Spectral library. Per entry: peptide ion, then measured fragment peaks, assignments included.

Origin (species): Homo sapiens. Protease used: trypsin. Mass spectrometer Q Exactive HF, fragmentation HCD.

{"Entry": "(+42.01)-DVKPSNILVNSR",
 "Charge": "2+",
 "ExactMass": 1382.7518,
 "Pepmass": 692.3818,
 "mz": [120.081, 129.067, 129.102, 130.086, 130.099, 136.076, 143.118, 147.113, 157.097, 171.113, 172.072, 173.129, 175.108, 175.119, 183.149, 185.092, 197.129, 201.124, 203.103, 208.109, 211.108, 211.144, 214.155, 215.139, 225.123, 228.171, 242.114, 260.125, 285.155, 299.135, 303.178, 338.183, 367.200, 376.195, 412.219, 432.224, 475.261, 482.261, 500.283, 503.256, 525.307, 555.820, 564.331, 579.934, 580.268, 585.940, 588.347, 613.866, 682.850, 683.349, 683.875, 701.429, 815.471, 902.506, 910.458, 981.544, 982.537, 999.377, 999.432, 999.559, 1009.519, 1127.651, 1142.512, 1179.635],
 "I": [2, 1, 100, 3, 1, 2, 2, 3, 2, 1, 1, 1, 2, 5, 3, 2, 4, 2, 1, 1, 1, 1, 2, 2, 1, 8, 2, 1, 2, 2, 2, 2, 1, 2, 2, 2, 3, 1, 4, 2, 1, 1, 7, 1, 1, 2, 5, 2, 2, 2, 1, 2, 3, 7, 1, 2, 3, 2, 2, 85, 2, 2, 2, 1],
 "assignment": ["", "", "", "", "", "", "", "", "internal-PS-CO", "", "", "", "", "y1", "", "internal-PS", "", "", "", "", "", "", "", "", "", "internal-VK", "", "", "", "internal-PSN", "", "", "b3-H2O", "y3", "internal-PSNI", "", "y4", "b4", "y9^2+", "", "internal-PSNIL", "y10-NH3^2+", "y10^2+", "", "", "", "y5", "y11^2+", "", "", "precursor-NH3^2+", "y6", "y7", "y8", "", "y9-H2O", "y9-NH3", "", "", "y9", "", "y10", "", ""]}
Posterior probability: 85%

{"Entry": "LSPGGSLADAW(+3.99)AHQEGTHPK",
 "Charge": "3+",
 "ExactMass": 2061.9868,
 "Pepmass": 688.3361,
 "mz": [120.081, 127.087, 128.107, 129.102, 130.086, 136.062, 136.076, 143.118, 146.060, 147.113, 152.057, 155.081, 158.092, 173.128, 174.055, 175.119, 185.092, 201.123, 212.103, 226.155, 228.134, 235.075, 239.106, 242.114, 243.134, 244.166, 258.091, 261.156, 271.177, 272.172, 276.155, 288.134, 288.203, 296.197, 299.135, 314.172, 374.241, 375.223, 384.224, 400.136, 412.219, 467.229, 488.254, 502.298, 598.282, 615.627, 621.630, 633.306, 668.337, 669.438, 671.355, 690.821, 726.334, 783.383, 796.394, 810.369, 826.396, 854.903, 883.414, 887.457, 931.942, 933.454, 1004.491, 1194.565],
 "I": [4, 3, 3, 15, 3, 3, 9, 2, 4, 11, 4, 8, 3, 10, 3, 23, 3, 10, 6, 5, 3, 6, 4, 3, 3, 23, 3, 6, 5, 31, 3, 8, 100, 3, 6, 2, 2, 3, 3, 4, 3, 4, 4, 12, 7, 3, 29, 5, 4, 3, 2, 4, 9, 3, 7, 4, 3, 7, 16, 13, 7, 8, 6, 3],
 "assignment": ["", "", "", "y1-H2O", "y1-NH3", "", "", "", "", "y1", "", "", "", "a2", "", "", "", "b2", "internal-PGG", "y2-H2O", "", "", "", "internal-SPG", "", "y2", "", "", "", "", "", "", "", "", "internal-SPGG", "", "", "", "a5", "", "b5", "y8^2+", "", "", "", "", "y18^3+", "y11^2+", "y6", "", "", "y12^2+", "y13^2+", "", "y7", "", "y15^2+", "y16^2+", "y17^2+", "", "y18^2+", "y8", "y9", "y10"]}
Posterior probability: 90%

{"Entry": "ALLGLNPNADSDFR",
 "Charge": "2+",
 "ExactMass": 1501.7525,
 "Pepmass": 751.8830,
 "mz": [120.081, 129.102, 130.086, 136.076, 143.118, 147.113, 156.077, 157.134, 171.113, 171.150, 175.119, 183.113, 185.092, 185.128, 199.181, 200.140, 201.124, 212.104, 215.139, 226.083, 228.134, 235.075, 237.124, 242.149, 244.166, 246.182, 251.105, 253.191, 258.145, 261.090, 275.175, 284.197, 285.156, 288.203, 298.213, 303.170, 322.187, 327.239, 345.249, 355.234, 398.240, 403.231, 424.257, 440.324, 460.225, 461.221, 488.216, 524.246, 559.291, 580.287, 587.285, 710.309, 779.366, 824.355, 841.389, 904.385, 913.437, 914.456, 921.404, 934.460, 1035.450, 1103.587, 1148.536, 1205.555],
 "I": [28, 41, 19, 47, 11, 35, 13, 32, 15, 9, 28, 9, 6, 38, 8, 8, 10, 8, 7, 6, 7, 28, 8, 16, 12, 11, 10, 11, 6, 9, 11, 9, 7, 10, 7, 7, 60, 9, 6, 25, 8, 9, 8, 8, 14, 9, 7, 18, 22, 7, 10, 6, 6, 8, 6, 8, 7, 12, 100, 8, 44, 10, 7, 30],
 "assignment": ["imm F", "", "", "", "internal-LG-CO", "", "", "a2", "internal-LG", "", "y1", "", "", "b2", "", "internal-LN-CO", "", "internal-NP", "", "", "internal-LN", "", "", "", "", "", "", "", "", "", "", "internal-LLG", "internal-GLN", "", "b3", "", "y2", "a4", "", "b4", "internal-LGLN", "", "", "", "", "", "", "y4", "", "", "", "y6", "", "y7", "", "y8-NH3", "", "", "y8", "", "y9", "", "y10", "y11"]}
Posterior probability: 99%

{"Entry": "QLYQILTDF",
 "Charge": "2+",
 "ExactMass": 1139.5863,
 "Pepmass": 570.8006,
 "mz": [120.081, 129.103, 132.102, 133.086, 135.081, 136.076, 147.113, 163.112, 166.086, 175.119, 187.144, 189.087, 197.128, 201.125, 207.114, 214.155, 215.140, 217.083, 221.093, 224.140, 227.095, 227.140, 228.203, 229.075, 231.114, 235.108, 237.124, 239.107, 242.150, 245.106, 246.077, 249.124, 261.128, 263.103, 281.114, 288.204, 292.130, 309.101, 313.097, 325.133, 341.163, 355.234, 382.163, 383.080, 383.139, 383.175, 388.189, 399.206, 399.261, 401.288, 405.214, 408.196, 515.263, 516.249, 516.316, 521.279, 533.274, 553.207, 628.348, 629.335, 629.401, 646.358, 776.472, 863.501],
 "I": [62, 9, 3, 5, 4, 21, 4, 14, 46, 8, 5, 9, 7, 3, 5, 7, 4, 17, 5, 3, 10, 4, 4, 4, 4, 10, 3, 5, 10, 30, 6, 10, 5, 5, 20, 4, 15, 4, 7, 3, 7, 3, 5, 4, 6, 16, 4, 100, 8, 4, 16, 6, 9, 5, 6, 3, 12, 5, 4, 6, 7, 10, 3, 9],
 "assignment": ["imm F", "", "", "", "", "imm Y", "", "", "y1", "", "", "", "", "", "", "a2", "", "", "", "b2-H2O", "", "", "", "", "", "", "", "", "b2", "", "", "", "", "y2-H2O", "y2", "", "", "", "", "", "", "internal-QIL", "y3", "", "", "", "b3-NH3", "", "", "", "b3", "", "b4-H2O", "b4-NH3", "", "", "b4", "", "b5-H2O", "b5-NH3", "", "b5", "", ""]}
Posterior probability: 99%